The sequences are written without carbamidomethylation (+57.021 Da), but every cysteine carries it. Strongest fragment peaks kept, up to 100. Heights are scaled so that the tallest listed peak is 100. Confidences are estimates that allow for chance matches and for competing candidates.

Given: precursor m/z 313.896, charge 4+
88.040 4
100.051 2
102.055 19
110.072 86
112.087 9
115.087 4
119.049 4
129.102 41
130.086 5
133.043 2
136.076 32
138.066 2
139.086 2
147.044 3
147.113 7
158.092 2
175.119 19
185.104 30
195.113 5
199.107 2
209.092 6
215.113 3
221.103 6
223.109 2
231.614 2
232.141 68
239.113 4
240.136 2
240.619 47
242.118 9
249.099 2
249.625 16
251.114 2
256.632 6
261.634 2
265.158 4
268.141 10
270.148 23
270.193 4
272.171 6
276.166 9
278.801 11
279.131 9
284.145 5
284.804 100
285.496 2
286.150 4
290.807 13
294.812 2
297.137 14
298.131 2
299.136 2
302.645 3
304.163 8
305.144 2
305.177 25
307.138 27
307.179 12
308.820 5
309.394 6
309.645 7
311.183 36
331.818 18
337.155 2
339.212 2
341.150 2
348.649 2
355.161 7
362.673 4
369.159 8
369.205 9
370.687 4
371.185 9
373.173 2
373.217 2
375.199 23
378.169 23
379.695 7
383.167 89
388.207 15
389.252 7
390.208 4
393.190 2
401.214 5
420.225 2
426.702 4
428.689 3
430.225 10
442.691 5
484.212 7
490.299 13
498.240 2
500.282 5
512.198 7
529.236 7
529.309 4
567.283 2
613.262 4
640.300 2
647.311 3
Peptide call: (pyro)-QRDEKDEHGR, 90%
Mods: cyclisation to pyroglutamate on the N-terminus | Explained intensity: 47% | From protein: Heterogeneous nuclear ribonucleoprotein U-like protein 2 (HNRNPUL2, Q1KMD3) | Residues: 203-212 | Species: Homo sapiens | Residues whose order the peaks leave open: Q1-R2
Ions assigned:
m/z 88.040: immonium D
m/z 102.055: immonium E
m/z 110.072: immonium H
m/z 112.087: immonium R-NH3
m/z 158.092: y1-NH3+
m/z 175.119: y1+
m/z 185.104: y3++
m/z 215.113: y2-NH3+
m/z 232.141: y2+
m/z 240.619: y4-H2O++
m/z 249.625: y4++
m/z 251.114: b2-NH3+
m/z 268.141: b2+
m/z 290.807: y7+++
m/z 298.131: y5-H2O++
m/z 307.138: y5++
m/z 309.394: parent-H2O++++
m/z 309.645: parent-H2O++++ isotope
m/z 341.150: b8+++
m/z 355.161: int(DEK-H2O)
m/z 362.673: y6-NH3++
m/z 371.185: y6++
m/z 373.173: int(DEK)
m/z 378.169: b6++
m/z 383.167: b3+
m/z 426.702: y7-H2O++
m/z 442.691: b7++
m/z 484.212: y8-H2O++
m/z 498.240: y4+
m/z 640.300: b5+

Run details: In terms of species, the sample is from Homo sapiens. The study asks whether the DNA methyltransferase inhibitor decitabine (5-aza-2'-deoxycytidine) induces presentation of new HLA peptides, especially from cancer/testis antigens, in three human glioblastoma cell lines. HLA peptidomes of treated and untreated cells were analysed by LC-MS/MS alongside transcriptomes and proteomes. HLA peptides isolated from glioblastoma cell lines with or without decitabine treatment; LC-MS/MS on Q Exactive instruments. Sample conditions: material: glioblastoma cell line cells. How were the ions fragmented? By HCD.